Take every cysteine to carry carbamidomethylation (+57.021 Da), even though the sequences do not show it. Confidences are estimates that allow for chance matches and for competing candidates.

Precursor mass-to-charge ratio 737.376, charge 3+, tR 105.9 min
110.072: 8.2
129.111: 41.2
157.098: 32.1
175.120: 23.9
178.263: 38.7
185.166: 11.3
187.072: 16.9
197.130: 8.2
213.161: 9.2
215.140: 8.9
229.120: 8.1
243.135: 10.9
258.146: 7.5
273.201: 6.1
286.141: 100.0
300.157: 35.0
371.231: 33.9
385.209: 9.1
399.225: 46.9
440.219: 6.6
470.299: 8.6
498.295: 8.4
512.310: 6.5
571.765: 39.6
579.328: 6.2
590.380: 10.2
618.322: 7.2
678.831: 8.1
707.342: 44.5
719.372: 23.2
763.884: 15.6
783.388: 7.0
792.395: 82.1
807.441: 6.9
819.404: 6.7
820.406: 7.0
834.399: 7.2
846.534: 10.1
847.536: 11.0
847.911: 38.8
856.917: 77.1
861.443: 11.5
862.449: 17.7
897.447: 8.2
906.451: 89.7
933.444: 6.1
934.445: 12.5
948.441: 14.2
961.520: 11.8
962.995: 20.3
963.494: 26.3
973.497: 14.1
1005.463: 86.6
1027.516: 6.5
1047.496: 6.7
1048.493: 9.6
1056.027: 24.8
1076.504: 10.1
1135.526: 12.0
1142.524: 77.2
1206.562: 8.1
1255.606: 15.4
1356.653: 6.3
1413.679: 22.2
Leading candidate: VGEIVEGIGTIHGNDTSNLER, probability 99%
PTMs: none
Theoretical neutral mass: 2209.0975 Da
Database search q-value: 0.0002
Order not fixed by the main ion series: S17-N18, L19-E20
Annotation:
110.072: 8.2 (imm. H)
129.111: 41.2 (?)
157.098: 32.1 (b2)
175.120: 23.9 (y1)
178.263: 38.7 (?)
185.166: 11.3 (int IV-CO)
187.072: 16.9 (int GE)
197.130: 8.2 (int TI-H2O)
213.161: 9.2 (int IV)
215.140: 8.9 (int TI)
229.120: 8.1 (int VE)
243.135: 10.9 (int EI)
258.146: 7.5 (a3)
273.201: 6.1 (?)
286.141: 100.0 (b3)
300.157: 35.0 (int GEI)
371.231: 33.9 (a4)
385.209: 9.1 (?)
399.225: 46.9 (b4)
440.219: 6.6 (?)
470.299: 8.6 (a5)
498.295: 8.4 (b5)
512.310: 6.5 (?)
571.765: 39.6 (y10^2)
579.328: 6.2 (?)
590.380: 10.2 (?)
618.322: 7.2 (y5)
678.831: 8.1 (y12^2)
707.342: 44.5 (y13^2)
719.372: 23.2 (y6)
763.884: 15.6 (y14^2)
783.388: 7.0 (y15-H2O^2)
792.395: 82.1 (y15^2)
807.441: 6.9 (?)
819.404: 6.7 (?)
820.406: 7.0 (?)
834.399: 7.2 (y7)
846.534: 10.1 (?)
847.536: 11.0 (?)
847.911: 38.8 (y16-H2O^2)
856.917: 77.1 (y16^2)
861.443: 11.5 (?)
862.449: 17.7 (?)
897.447: 8.2 (b18^2)
906.451: 89.7 (y17^2)
933.444: 6.1 (?)
934.445: 12.5 (?)
948.441: 14.2 (y8)
961.520: 11.8 (?)
962.995: 20.3 (y18^2)
963.494: 26.3 (y18^2 13C)
973.497: 14.1 (?)
1005.463: 86.6 (y9)
1027.516: 6.5 (y19^2)
1047.496: 6.7 (?)
1048.493: 9.6 (?)
1056.027: 24.8 (y20^2)
1076.504: 10.1 (?)
1135.526: 12.0 (?)
1142.524: 77.2 (y10)
1206.562: 8.1 (?)
1255.606: 15.4 (y11)
1356.653: 6.3 (y12)
1413.679: 22.2 (y13)

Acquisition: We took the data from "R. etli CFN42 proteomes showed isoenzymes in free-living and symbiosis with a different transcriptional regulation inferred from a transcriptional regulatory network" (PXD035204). Organism of origin: Rhizobium etli CFN 42. Experimental condition: strain: CFN42; material: bacteroids from root nodules; setting: symbiosis with Phaseolus vulgaris; time: 18 days post-inoculation. Protein digestion was performed with trypsin. Instrument: LTQ; fragmentation: HCD.